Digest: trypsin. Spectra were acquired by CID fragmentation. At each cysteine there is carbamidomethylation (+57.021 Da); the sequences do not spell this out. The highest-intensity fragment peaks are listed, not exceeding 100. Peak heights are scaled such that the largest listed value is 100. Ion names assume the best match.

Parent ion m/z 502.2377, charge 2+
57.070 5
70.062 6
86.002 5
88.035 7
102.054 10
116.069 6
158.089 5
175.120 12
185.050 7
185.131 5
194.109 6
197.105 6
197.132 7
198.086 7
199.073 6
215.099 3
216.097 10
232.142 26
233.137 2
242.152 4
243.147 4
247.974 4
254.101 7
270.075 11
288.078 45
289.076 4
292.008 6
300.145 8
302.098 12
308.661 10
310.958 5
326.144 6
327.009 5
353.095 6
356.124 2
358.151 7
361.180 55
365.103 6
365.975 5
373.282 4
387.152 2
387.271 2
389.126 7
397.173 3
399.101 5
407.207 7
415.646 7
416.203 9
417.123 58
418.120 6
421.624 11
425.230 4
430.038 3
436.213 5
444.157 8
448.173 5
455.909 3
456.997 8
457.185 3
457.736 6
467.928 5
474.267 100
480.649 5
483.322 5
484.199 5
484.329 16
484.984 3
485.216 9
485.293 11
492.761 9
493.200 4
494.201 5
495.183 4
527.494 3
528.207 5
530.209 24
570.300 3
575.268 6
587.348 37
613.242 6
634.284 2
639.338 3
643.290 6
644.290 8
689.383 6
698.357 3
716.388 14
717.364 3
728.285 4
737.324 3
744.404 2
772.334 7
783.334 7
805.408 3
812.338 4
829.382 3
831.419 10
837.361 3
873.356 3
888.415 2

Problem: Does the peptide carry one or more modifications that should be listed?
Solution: Nope.

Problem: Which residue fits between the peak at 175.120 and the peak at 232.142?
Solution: That is a gap of 57.022, so it matches glycine (G) (residue mass 57.021).

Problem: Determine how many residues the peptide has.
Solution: It has 9 residues.

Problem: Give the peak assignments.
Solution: 474.27 (y4); 417.12 (b4); 361.18 (y3); 288.08 (b3); 587.35 (y5); 232.14 (y2); 530.21 (b5); 716.39 (y6); 302.10 (internal GDE); 175.12 (y1); 270.08 (b3-H2O); 831.42 (y7); 102.05 (immonium E); 389.13 (a4); 407.21 (y7-H2O++); 772.33 (b7); 643.29 (b6); 158.09 (y1-NH3); 436.21 (y8-NH3++)

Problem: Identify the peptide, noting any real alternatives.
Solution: DGDEIIEGR
Est. probability: 0.99
Alternatives: none

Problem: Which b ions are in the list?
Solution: b3, b4, b5, b6 and b7.